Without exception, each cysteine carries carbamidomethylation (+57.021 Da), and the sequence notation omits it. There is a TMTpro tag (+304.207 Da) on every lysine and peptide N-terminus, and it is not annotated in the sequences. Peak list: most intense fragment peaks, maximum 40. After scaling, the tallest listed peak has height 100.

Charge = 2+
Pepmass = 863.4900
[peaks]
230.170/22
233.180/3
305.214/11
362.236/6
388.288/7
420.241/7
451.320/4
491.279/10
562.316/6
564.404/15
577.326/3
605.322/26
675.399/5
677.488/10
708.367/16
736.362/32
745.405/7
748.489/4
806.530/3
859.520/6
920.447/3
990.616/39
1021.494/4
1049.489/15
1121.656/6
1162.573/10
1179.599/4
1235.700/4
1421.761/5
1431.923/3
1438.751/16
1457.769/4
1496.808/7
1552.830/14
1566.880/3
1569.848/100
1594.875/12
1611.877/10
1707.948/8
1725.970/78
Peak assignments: {"564.40": "y2", "677.49": "y3", "806.53": "y4", "990.62": "y6", "1121.66": "y7", "1235.70": "y8", "362.24": "b1", "491.28": "b2", "605.32": "b3", "736.36": "b4", "920.45": "b6", "1049.49": "b7", "1162.57": "b8", "1594.88": "b9", "577.33": "a3", "708.37": "a4", "1021.49": "a7", "1566.88": "a9", "1725.97": "prec", "859.52": "internal PSELK", "305.21": "whole tag"}
Plausible peptides: {"GENMPSELKL": "99%"}
Molecular formula: C63[13C]14H130N14[15N]4O23S | Calculated mass: 1724.9628 Da | Explained intensity: 57% | Cleavages seen: 8 of 9

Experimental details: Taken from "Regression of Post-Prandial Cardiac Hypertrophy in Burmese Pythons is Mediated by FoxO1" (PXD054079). The origin of the sample is Python bivittatus. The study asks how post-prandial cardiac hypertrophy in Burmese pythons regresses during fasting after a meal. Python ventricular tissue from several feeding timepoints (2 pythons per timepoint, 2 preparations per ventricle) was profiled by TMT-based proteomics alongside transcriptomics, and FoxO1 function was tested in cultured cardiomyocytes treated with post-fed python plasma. Sample details: material: heart ventricle tissue; mixed: pooled feeding timepoints (TMT multiplex). The proteins were cleaved with trypsin. Run on Q Exactive HF-X. Fragments with a clear isotope pattern were recalculated as singly charged ions.